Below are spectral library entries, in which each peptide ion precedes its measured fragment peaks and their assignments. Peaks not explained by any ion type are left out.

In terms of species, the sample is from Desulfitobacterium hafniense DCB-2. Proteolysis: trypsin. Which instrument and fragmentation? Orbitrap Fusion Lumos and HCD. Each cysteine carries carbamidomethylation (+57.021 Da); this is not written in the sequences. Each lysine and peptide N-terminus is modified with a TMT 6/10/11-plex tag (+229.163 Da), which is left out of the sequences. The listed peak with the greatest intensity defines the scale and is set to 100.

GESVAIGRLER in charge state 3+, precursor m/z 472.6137
102.056 12 imm(E)
158.093 11 y1-NH3
175.120 60 y1
230.172 100 tag ion
388.242 12 a2
416.237 16 b2
417.249 13 y3
475.275 13 a3
500.801 18 y9++
503.270 63 b3
574.343 15 a4
602.339 37 b4
613.345 45 y5-NH3
673.377 47 b5
726.430 15 y6-NH3
797.468 32 y7-NH3
ID confidence: 99%

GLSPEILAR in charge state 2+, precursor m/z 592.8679
158.093 13 y1-NH3
175.120 55 y1
199.109 6 int PE-CO
227.104 20 int PE
229.131 13 y2-NH3
230.172 30 tag ion
246.158 7 y2
259.198 6 a1
287.193 17 b1
314.137 8 int SPE
340.189 14 int PEI
342.216 9 y3-NH3
372.283 14 a2
400.278 16 b2
453.273 6 int PEIL
459.315 7 a3
469.300 11 b3-H2O
472.327 26 y4
487.311 35 b3
685.412 22 a5
698.423 17 y6
713.407 100 b5
785.456 16 y7
798.497 15 a6
826.491 45 b6
898.541 8 y8
939.575 18 b7
ID confidence: 99%